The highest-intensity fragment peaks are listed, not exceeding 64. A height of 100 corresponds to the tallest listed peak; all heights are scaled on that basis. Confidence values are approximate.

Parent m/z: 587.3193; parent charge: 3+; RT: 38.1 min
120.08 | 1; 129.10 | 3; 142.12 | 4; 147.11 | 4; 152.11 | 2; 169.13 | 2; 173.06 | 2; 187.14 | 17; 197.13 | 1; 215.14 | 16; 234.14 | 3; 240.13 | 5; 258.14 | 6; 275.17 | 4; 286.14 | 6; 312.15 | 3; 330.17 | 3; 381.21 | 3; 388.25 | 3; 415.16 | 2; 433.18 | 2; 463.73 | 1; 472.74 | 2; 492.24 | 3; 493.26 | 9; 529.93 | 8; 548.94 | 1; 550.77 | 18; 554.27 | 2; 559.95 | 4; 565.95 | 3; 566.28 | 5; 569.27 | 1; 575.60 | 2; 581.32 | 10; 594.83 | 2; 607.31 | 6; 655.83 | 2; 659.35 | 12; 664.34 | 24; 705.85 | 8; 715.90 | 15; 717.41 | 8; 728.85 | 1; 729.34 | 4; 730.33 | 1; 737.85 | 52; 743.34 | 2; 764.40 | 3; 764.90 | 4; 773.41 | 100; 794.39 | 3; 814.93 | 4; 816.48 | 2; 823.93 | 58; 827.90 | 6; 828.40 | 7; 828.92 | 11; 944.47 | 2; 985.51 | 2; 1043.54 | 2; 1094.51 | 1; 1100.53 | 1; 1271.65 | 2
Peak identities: 147.11 (y1+), 275.17 (y2+), 388.25 (y3+), 717.41 (y6+), 816.48 (y7+), 594.83 (y10++), 659.35 (y11++), 715.90 (y12++), 773.41 (y13++), 823.93 (y14++), 215.14 (b2+), 330.17 (b3+), 944.47 (b8+), 472.74 (b8++), 1043.54 (b9+), 129.10 (y1-H2O+), 258.14 (y2-NH3+), 764.40 (y13-H2O++), 764.90 (y13-NH3++), 814.93 (y14-H2O++), 197.13 (b2-H2O+), 312.15 (b3-H2O+), 463.73 (b8-H2O++), 187.14 (a2+), 581.32 (precursor-H2O+++)
Possible sequences:
- LTDIERESVESLIQK - very high, 99%
PTMs: none | Molecular formula: C75H130N20O28 | Measured neutral mass: 1758.936 Da | Order not shown by the fragments: R6-S8, E10-L12

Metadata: The method of fragmentation was HCD. Material: synthetic peptides.